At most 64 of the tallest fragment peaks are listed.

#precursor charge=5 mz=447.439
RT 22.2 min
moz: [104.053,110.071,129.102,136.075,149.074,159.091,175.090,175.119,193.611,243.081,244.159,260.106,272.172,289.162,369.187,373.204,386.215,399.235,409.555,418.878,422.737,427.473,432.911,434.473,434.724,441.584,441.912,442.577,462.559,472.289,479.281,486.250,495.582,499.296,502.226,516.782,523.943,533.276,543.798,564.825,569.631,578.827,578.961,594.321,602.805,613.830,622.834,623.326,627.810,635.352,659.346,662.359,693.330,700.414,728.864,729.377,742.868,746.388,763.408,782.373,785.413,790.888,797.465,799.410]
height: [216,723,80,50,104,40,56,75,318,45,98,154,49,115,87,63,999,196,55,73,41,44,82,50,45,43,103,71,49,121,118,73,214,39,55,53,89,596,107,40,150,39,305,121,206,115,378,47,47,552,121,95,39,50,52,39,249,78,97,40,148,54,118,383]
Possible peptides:
1. SREEERVRPDMVIHLPGGR [near certain]
Stretches of unproven order: S1-E4, E5-D10
Labelled peaks:
imm(M)	104.053
imm(H)	110.071
y1	175.119
y4²⁺	193.611
y3	289.162
y4-NH3	369.187
y4	386.215
b10³⁺	418.878
b11³⁺	462.559
b12³⁺	495.582
y5	499.296
b4	502.226
b13³⁺	533.276
b14³⁺	578.961
b10²⁺	627.810
b11²⁺	693.330
b12²⁺	742.868
b13²⁺	799.410

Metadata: Sample from Akkermansia muciniphila ATCC BAA-835. Conditions of this sample: strain: MucT (ATCC BAA-835); material: cells; medium: basal medium; treatment: vehicle control; time: 21 h. Digestion was done with trypsin. The instrument was Orbitrap Exploris 480, and the fragmentation method was HCD.